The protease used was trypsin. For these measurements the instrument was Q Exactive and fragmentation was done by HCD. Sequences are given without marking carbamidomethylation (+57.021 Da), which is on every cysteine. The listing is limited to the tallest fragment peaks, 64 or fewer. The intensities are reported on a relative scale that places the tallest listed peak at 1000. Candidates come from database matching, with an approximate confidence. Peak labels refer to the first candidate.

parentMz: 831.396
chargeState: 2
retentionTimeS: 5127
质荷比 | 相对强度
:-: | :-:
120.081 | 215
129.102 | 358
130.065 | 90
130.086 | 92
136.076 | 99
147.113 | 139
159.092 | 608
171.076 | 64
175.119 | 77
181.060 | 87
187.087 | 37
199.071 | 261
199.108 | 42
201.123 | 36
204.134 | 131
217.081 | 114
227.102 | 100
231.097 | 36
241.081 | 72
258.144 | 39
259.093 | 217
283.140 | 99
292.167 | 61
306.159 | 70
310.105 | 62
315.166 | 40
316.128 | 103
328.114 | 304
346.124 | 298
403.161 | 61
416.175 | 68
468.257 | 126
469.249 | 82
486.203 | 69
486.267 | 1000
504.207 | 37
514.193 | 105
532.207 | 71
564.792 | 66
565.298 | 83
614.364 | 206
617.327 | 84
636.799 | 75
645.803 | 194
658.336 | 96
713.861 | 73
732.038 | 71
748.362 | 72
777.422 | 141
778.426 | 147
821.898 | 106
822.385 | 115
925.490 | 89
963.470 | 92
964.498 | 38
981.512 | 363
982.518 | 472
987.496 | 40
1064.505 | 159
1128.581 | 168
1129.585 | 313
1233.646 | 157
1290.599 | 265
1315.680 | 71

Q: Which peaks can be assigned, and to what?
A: y11 at 1290.599, b2 at 259.093, y11^2 at 645.803, y9 at 1064.505, parent-18^2 at 822.385, y5 at 617.327, y1 at 175.119, y11-18^2 at 636.799, b2-18 at 241.081, y6 at 748.362, a2 at 231.097

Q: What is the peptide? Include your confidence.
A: EELPETTNMEEALR
Match confidence: 90%

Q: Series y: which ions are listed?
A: y1, y5, y6, y9 and y11.